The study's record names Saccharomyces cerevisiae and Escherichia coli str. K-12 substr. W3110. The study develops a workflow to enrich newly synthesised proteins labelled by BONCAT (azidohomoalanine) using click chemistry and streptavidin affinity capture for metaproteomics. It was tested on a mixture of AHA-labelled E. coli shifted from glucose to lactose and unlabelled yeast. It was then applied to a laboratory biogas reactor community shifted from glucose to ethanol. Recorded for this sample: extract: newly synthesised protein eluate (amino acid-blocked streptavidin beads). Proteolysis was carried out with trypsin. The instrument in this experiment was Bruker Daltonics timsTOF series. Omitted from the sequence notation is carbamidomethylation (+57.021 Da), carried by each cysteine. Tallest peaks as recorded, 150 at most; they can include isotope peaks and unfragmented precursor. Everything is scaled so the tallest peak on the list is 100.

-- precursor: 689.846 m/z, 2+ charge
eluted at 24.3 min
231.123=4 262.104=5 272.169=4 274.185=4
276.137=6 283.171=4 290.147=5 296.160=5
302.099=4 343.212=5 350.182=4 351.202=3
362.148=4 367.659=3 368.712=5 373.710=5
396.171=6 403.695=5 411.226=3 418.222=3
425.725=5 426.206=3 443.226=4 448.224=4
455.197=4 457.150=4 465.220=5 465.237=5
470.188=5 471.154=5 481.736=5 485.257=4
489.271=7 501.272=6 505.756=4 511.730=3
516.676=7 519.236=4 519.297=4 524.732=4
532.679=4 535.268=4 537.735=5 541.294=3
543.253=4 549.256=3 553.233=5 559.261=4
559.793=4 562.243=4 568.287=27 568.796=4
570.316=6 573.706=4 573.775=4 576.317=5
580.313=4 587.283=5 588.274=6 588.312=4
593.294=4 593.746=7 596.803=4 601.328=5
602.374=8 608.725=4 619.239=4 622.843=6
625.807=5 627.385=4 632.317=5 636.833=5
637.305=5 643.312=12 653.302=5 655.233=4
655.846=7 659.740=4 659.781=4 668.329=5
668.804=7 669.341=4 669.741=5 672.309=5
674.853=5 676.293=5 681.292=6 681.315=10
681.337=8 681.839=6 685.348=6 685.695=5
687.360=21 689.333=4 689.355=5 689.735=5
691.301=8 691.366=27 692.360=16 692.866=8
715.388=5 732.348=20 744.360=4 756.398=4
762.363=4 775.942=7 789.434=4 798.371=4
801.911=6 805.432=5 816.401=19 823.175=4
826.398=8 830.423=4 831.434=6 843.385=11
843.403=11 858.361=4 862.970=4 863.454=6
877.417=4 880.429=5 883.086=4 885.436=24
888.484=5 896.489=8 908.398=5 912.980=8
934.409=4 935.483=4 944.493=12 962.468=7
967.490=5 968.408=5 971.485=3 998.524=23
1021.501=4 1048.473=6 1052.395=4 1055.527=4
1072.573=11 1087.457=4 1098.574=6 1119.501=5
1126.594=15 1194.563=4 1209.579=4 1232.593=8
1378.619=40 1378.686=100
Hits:
  WGPAHGGANEAALK 75%
What each peak is:
ion	m/z
y7-NH3²⁺	350.18
b11²⁺	524.73
b5	549.26
y12²⁺	568.29
b6-H2O	588.27
y13²⁺	596.80
precursor-NH3²⁺	681.34
precursor-NH3²⁺ isotope	681.84
y8-NH3	756.40
y9	830.42
y10	967.49
y11-NH3	1021.50
b11	1048.47
b12	1119.50
b13	1232.59
precursor	1378.69